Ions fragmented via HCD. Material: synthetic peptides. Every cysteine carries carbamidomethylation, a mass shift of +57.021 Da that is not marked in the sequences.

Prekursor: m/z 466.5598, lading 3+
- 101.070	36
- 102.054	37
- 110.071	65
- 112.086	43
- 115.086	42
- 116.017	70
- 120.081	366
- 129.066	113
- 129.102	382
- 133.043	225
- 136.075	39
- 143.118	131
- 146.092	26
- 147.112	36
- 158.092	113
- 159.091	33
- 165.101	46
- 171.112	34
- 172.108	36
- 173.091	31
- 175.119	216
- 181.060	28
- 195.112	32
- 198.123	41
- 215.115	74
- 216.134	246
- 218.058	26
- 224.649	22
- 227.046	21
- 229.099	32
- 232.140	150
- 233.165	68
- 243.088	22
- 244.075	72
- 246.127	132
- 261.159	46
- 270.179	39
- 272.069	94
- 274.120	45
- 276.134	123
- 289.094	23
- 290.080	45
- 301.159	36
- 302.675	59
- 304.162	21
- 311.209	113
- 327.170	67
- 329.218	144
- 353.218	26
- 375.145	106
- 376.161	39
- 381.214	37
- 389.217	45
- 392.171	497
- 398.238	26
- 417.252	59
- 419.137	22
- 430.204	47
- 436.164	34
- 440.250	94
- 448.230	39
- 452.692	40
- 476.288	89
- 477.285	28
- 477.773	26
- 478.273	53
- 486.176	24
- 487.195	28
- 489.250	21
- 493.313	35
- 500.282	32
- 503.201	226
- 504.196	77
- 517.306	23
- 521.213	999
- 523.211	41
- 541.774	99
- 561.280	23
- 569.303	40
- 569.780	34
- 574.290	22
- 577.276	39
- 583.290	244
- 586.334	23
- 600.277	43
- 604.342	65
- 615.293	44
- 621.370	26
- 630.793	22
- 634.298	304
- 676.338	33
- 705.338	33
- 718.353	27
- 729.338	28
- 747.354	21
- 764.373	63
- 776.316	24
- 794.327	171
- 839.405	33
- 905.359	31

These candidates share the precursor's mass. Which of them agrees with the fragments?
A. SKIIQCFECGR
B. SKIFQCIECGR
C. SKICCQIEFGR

B.

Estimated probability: 99%
Fragment matches:
521.213,y(4)
392.171,y(3)
120.081,imm(F)
634.298,y(5)
216.134,b(2)
503.201,y(4)-H2O
133.043,imm(C(cam))
175.119,y(1)
794.327,y(6)
232.140,y(2)
329.218,b(3)
246.127,int. CI-CO
276.134,int. FQ
158.092,y(1)-NH3
311.209,b(3)-H2O
375.145,y(3)-NH3
272.069,int. EC-H2O
476.288,b(4)
215.115,y(2)-NH3
233.165,int. IF-CO
604.342,b(5)
764.373,b(6)
302.675,b(5)²⁺
261.159,int. IF
389.217,int. IFQ
274.120,int. CI
290.080,int. EC
112.086,imm(R-NH3)
198.123,b(2)-H2O
452.692,y(7)-H2O²⁺
102.054,imm(E)
101.070,imm(Q)
436.164,int. FQC
905.359,y(7)-NH3
218.058,int. CG
776.316,y(6)-H2O
289.094,int. QC
586.334,b(5)-H2O
747.354,b(6)-NH3